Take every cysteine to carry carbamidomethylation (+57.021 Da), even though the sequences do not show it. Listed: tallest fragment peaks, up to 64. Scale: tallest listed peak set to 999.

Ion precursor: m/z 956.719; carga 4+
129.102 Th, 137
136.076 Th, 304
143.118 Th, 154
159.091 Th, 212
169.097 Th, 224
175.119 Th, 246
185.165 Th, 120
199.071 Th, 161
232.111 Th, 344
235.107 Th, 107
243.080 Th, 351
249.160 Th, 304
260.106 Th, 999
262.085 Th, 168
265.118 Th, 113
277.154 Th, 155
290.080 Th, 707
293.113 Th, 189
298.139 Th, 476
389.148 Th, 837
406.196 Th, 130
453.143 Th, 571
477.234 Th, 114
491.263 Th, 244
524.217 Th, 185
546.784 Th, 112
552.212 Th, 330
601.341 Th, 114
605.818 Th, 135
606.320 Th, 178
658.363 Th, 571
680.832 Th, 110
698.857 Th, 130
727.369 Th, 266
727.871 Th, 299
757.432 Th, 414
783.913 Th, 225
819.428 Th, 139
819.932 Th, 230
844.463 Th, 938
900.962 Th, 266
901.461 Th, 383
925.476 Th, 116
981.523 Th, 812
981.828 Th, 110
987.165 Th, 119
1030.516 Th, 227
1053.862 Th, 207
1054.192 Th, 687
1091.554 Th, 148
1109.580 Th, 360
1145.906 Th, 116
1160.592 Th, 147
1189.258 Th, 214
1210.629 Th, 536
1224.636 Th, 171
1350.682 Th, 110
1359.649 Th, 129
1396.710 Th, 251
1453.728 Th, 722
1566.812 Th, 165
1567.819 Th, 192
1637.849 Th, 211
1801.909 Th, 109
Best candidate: VCEYIAETSAHDKTASFLYALGWTQHSVGAQNIR
Confidence in the match: 99%
Modified residues: only the fixed ones; Molecular formula: C169H255N47O53S; Monoisotopic mass: 3822.8424 Da; Intensity explained: 86%; Backbone bonds with an ion: 21 of 33; Source protein: Formate dehydrogenase-O major subunit (fdoG, P32176); Residues: 390-423; Species: Escherichia coli; Measured neutral mass: 3822.847 Da; Order taken from the database: V1-C2, A6-E7, T8-A10, H11-D12, T14-L18, A30-I33
Fragment assignments:
175.119	y1
601.341	y5
658.363	y6
757.432	y7
844.463	y8
981.523	y9
491.263	y9++
1109.580	y10
1210.629	y11
605.818	y11++
1396.710	y12
698.857	y12++
1453.728	y13
727.369	y13++
1566.812	y14
783.913	y14++
1637.849	y15
819.428	y15++
900.962	y16++
1160.592	y21++
1224.636	y22++
1350.682	y24++
987.165	y27+++
1053.862	y29+++
1091.554	y30+++
1145.906	y31+++
260.106	b2
389.148	b3
552.212	b4
546.784	y10-NH3++
232.111	a2
524.217	a4
235.107	int(SF)
249.160	int(YI-CO)
262.085	int(CE-CO)
265.118	int(EY-CO)
277.154	int(YI)
290.080	int(CE)
293.113	int(EY)
406.196	int(EYI)
453.143	int(CEY)
477.234	int(EYIA)
136.076	Y immonium
159.091	W immonium
606.320	y11++ isotope
727.871	y13++ isotope
819.932	y15++ isotope
901.461	y16++ isotope
1054.192	y29+++ isotope
1567.819	y14 isotope

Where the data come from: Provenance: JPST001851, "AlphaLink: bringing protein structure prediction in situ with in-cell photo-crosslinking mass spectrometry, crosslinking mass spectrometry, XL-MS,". Sample: Escherichia coli. Proteins were digested with trypsin. Run on Orbitrap Fusion Lumos.